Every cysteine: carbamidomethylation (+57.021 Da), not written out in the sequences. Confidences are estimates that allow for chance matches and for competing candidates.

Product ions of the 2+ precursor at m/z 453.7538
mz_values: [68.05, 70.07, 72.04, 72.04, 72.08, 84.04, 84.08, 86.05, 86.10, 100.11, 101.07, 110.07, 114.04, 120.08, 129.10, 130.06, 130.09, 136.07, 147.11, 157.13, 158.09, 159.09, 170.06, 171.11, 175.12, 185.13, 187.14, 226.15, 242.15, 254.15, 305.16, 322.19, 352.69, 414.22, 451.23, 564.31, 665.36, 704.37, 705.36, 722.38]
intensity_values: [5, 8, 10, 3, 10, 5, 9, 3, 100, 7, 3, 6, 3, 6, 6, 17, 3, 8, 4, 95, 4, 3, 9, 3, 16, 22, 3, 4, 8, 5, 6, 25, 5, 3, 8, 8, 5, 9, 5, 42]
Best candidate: ALGTIEFR (prob. 99%)
Molecular formula: C41H67N11O12 | Explained intensity: 73% | Bond coverage: 6 of 7 | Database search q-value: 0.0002 | Protein match: Type II toxin-antitoxin system VapB family antitoxin (NITMOv2_4009, A0A0K2GHF6) | Measured neutral mass: 905.493 Da
Peak annotations: imm(E-H2O) (84.04); imm(L/I) (86.10); imm(F) (120.08); a2 (157.13); y1-NH3 (158.09); internal LG (171.11); y1 (175.12); b2 (185.13); b3 (242.15); y2-NH3 (305.16); y2 (322.19); y6-H2O++ (352.69); y3 (451.23); y4 (564.31); y5 (665.36); y6-H2O (704.37); y6 (722.38)

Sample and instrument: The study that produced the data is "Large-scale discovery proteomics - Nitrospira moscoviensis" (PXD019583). Origin (species): Nitrospira moscoviensis. Sample conditions: run type: fraction series; strain: M-1; genome: NZ_CP011801.1; material: cells; medium: NOB mineral salts medium with nitrite; setting: membrane bioreactor, steady state; extract: soluble protein fraction, high pH reversed-phase fractionated; fraction: high pH fraction 5. Protein cleavage by trypsin. Tandem mass spectra were obtained on Q Exactive.